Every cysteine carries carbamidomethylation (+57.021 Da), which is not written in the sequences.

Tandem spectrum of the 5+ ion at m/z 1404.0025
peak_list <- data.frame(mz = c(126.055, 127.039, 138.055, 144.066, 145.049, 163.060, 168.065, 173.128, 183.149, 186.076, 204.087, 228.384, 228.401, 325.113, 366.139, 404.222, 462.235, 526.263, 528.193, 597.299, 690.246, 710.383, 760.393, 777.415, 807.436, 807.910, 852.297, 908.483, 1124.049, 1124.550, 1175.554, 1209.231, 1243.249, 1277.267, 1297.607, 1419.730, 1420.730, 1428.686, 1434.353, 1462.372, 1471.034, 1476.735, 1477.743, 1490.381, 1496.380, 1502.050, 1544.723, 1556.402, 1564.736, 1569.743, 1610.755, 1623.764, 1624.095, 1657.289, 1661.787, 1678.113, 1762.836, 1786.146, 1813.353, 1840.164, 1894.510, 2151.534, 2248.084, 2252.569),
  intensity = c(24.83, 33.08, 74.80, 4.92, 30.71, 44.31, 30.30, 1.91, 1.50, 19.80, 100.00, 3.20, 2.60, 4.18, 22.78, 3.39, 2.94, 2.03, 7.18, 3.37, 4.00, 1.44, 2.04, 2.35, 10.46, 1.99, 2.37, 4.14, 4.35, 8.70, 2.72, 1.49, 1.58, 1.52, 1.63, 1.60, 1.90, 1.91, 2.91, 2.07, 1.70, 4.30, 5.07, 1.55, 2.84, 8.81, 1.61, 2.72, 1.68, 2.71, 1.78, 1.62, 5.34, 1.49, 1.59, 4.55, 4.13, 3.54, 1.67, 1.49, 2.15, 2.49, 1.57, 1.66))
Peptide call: none found
Neutral mass: 7014.976 Da

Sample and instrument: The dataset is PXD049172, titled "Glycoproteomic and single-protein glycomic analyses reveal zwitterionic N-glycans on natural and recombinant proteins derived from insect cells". Organisms in this study: Spodoptera frugiperda and Trichoplusia ni. The sample: strain: Sf9; material: whole cell lysate; medium: IPL-41 medium without additives; time: 4 days; extract: tryptic glycopeptides, IP-HILIC enriched; fraction: IP-HILIC fraction 37. Peptides were generated by digestion with trypsin. Recorded on Orbitrap Exploris 480.